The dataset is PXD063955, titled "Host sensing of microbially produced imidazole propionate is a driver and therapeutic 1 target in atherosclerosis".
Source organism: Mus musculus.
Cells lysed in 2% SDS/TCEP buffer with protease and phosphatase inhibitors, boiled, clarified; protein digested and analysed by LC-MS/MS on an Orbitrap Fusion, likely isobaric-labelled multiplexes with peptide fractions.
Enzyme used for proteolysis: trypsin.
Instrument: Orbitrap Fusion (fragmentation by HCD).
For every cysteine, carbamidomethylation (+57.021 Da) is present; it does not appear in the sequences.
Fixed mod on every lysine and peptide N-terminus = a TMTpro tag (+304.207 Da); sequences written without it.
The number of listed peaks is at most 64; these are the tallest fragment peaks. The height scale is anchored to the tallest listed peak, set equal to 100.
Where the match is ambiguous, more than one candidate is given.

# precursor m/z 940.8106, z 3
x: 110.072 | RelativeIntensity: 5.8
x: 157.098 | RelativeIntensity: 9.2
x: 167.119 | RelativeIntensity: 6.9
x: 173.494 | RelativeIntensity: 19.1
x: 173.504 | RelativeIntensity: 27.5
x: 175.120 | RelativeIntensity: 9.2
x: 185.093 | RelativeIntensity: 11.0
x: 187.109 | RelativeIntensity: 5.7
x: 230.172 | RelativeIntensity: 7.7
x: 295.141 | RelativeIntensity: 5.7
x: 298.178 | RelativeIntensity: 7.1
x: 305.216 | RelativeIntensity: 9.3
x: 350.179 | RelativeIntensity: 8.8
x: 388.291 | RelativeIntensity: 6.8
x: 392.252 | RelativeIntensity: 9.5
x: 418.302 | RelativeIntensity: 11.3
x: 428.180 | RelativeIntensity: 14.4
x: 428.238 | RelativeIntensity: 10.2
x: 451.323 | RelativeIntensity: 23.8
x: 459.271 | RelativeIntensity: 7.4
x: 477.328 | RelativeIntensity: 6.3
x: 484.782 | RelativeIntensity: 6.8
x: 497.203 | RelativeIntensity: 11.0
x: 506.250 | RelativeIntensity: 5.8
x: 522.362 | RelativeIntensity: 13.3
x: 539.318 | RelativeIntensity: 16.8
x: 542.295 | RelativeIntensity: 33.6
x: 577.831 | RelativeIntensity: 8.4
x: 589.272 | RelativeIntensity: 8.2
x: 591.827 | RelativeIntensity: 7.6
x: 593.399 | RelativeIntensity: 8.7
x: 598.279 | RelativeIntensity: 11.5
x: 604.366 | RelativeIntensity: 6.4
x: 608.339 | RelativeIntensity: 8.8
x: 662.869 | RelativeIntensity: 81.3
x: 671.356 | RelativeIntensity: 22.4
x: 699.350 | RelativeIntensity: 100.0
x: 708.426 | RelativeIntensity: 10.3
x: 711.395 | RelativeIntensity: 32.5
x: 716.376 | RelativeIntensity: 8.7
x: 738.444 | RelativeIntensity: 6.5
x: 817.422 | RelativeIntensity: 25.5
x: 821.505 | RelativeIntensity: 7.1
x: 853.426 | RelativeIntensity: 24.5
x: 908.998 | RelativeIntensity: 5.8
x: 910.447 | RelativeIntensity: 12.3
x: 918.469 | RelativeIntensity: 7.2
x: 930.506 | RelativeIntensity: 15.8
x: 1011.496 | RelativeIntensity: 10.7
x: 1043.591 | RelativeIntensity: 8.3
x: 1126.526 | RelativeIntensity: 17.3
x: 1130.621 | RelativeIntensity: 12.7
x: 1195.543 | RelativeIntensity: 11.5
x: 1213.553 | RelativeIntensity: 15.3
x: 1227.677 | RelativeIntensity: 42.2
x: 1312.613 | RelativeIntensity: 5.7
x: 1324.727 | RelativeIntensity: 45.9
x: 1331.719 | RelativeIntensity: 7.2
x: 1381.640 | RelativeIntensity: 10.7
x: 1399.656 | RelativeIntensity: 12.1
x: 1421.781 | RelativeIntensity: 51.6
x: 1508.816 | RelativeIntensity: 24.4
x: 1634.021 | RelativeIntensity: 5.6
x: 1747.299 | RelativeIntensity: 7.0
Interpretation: SFCPGGTDSVSPPPSIITQENLGR
Conf.: 99%
Competing matches: n/a
PTMs: only the fixed ones | Calculated monoisotopic mass: 2819.4084 Da | Intensity explained: 69% | Bonds covered: 19 of 23 | From protein: (E3-independent) E2 ubiquitin-conjugating enzyme UBE2O (Ube2o, Q6ZPJ3) | Protein positions: 307-330 | Measured neutral mass: 2819.410 Da
Annotated peaks: {"157.098": "int. SP-CO", "175.120": "y1", "185.093": "int. SP", "187.109": "int. SV", "298.178": "int. PSI", "305.216": "cleaved tag", "350.179": "y6-NH3^2+", "392.252": "b1", "428.180": "int. PGGTD", "459.271": "y4", "539.318": "b2", "662.869": "y12^2+", "671.356": "a3", "699.350": "b3", "711.395": "y13^2+", "716.376": "y6", "817.422": "y7", "853.426": "b5", "910.447": "b6", "930.506": "y8", "1011.496": "b7", "1043.591": "y9", "1126.526": "b8", "1130.621": "y10", "1195.543": "b9-H2O", "1213.553": "b9", "1227.677": "y11", "1312.613": "b10", "1324.727": "y12", "1381.640": "b11-H2O", "1399.656": "b11", "1421.781": "y13", "1508.816": "y14"}